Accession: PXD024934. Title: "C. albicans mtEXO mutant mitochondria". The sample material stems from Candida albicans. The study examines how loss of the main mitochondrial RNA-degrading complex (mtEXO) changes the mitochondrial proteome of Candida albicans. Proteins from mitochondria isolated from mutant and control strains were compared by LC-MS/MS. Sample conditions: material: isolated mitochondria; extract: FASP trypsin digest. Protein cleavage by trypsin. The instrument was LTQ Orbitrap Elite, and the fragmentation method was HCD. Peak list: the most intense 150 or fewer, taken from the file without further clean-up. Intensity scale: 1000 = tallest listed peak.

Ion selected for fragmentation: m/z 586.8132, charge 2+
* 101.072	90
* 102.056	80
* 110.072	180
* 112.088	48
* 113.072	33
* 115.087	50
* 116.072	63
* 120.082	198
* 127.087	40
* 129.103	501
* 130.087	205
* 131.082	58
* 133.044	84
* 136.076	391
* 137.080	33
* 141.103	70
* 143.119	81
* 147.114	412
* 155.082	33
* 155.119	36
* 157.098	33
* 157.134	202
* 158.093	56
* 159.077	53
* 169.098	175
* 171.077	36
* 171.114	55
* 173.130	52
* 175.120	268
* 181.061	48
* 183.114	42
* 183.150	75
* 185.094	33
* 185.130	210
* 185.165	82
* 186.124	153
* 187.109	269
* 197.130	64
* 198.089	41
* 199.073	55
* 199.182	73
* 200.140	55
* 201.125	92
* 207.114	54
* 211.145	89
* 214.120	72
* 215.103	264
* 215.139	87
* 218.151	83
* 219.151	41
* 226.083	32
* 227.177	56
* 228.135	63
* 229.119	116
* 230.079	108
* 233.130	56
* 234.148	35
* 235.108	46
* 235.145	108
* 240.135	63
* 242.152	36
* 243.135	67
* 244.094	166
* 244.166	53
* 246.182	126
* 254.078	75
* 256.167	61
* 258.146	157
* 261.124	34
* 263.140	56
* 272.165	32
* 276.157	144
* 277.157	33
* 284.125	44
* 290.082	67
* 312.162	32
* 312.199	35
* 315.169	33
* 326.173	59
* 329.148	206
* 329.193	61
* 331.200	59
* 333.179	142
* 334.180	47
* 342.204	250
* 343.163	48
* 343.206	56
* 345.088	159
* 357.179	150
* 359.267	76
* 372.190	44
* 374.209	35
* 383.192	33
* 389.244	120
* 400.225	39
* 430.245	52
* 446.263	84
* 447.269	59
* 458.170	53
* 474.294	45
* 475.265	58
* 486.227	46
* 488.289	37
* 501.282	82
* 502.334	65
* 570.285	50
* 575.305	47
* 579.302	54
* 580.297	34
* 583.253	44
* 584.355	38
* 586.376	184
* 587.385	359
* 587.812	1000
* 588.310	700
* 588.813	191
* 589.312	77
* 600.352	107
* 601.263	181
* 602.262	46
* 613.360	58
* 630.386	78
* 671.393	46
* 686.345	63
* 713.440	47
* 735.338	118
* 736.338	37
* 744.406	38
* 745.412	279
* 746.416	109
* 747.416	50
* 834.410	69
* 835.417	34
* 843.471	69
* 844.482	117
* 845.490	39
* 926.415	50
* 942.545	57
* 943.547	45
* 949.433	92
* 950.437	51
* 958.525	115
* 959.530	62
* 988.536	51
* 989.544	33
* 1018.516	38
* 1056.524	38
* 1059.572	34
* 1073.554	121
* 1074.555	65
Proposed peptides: {"VDNVDQLIEK": "99%"}
Mods: none
Precursor mass error: +2.9 ppm
Backbone bonds with an ion: 8 of 9
From protein: Probable electron transfer flavoprotein subunit beta (CAALFM_CR09510CA, A0A1D8PTZ6)
Protein positions: 250-259
Taxon: Candida albicans
Annotation:
101.07: Q immonium
102.06: E immonium
129.10: y1-H2O
130.09: y1-NH3
147.11: y1
187.11: a2
215.10: b2
258.15: y2-H2O
276.16: y2
277.16: y2 isotope
329.15: b3
343.16: int. VDQ
357.18: int. DQL
389.24: y3
613.36: y5-NH3
630.39: y5
745.41: y6
746.42: y6 isotope
747.42: y6 2nd isotope
844.48: y7
845.49: y7 isotope
958.53: y8
959.53: y8 isotope
1056.52: y9-NH3
1073.55: y9
1074.56: y9 isotope